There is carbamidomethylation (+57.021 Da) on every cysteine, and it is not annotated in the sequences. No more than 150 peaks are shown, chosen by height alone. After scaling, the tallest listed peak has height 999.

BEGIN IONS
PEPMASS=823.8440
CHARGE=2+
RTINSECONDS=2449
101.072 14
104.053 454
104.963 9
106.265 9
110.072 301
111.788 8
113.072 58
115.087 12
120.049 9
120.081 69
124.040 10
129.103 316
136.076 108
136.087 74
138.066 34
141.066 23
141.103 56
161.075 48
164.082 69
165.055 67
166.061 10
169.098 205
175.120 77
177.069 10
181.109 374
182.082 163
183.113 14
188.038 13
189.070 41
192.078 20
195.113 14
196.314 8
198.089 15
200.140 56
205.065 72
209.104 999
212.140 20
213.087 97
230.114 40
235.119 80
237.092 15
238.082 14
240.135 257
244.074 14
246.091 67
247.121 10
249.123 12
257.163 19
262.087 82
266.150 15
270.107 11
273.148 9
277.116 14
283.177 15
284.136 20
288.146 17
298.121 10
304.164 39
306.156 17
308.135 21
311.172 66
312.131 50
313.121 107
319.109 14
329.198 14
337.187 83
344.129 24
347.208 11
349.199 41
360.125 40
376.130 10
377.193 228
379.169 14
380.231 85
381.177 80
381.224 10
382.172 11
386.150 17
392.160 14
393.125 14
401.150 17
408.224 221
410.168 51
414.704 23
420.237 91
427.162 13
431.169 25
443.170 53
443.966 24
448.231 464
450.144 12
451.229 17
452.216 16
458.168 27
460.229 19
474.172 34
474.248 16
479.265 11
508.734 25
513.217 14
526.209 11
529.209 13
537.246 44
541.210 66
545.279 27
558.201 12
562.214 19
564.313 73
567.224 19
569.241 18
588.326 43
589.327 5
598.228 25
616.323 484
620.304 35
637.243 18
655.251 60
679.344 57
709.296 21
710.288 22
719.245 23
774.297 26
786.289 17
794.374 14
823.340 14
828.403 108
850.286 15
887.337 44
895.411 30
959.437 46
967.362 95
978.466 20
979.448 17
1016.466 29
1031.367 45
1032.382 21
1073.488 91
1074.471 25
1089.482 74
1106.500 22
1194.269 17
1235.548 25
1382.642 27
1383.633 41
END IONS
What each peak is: y1 182.082 | y2 313.121 | y4 427.162 | y10 1031.367 | b2 209.104 | b3 306.156 | b4 377.193 | b5 448.231 | b6 545.279 | b7 616.323 | b9 828.403 | b9 2+ 414.704 | b10 959.437 | b11 1016.466 | b11 2+ 508.734 | b12 1073.488 | b12 2+ 537.246 | y6-CH4SO 567.224 | y10-CH4SO 967.362 | b3-H2O 288.146 | a2 181.109 | a4 349.199 | a5 420.237 | a7 588.326 | int AP-CO 141.103 | int MG-CO 161.075 | int AP 169.098 | int GM[Oxidation]-CO 177.069 | int MG 189.070 | int GM[Oxidation] 205.065 | int PD 213.087 | int APA 240.135 | int MGG 246.091 | int GGM[Oxidation] 262.087 | int PAP 266.150 | int APAA 311.172 | int GGM[Oxidation]G 319.109 | int PAAP 337.187 | int PDM 344.129 | int PAPD 381.177 | int MGGM[Oxidation] 393.125 | int PDMG 401.150 | int PAAPA 408.224 | int PDMGG 458.168 | int PAPDMG 569.241 | imm(M) 104.053 | imm(H) 110.072 | imm(Y) 136.076 | a7 isotope 589.327
Candidate: HAPAAPAPDMGGM[Oxidation]GGMY, probability 95%
Monoisotopic mass: 1645.6687 Da
Matched intensity: 68%
Observed mass: 1645.673 Da

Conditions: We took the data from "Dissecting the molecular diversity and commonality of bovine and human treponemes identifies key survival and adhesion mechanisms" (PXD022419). The sample: material: cell pellet. Digested with trypsin. The peptides were measured on Q Exactive.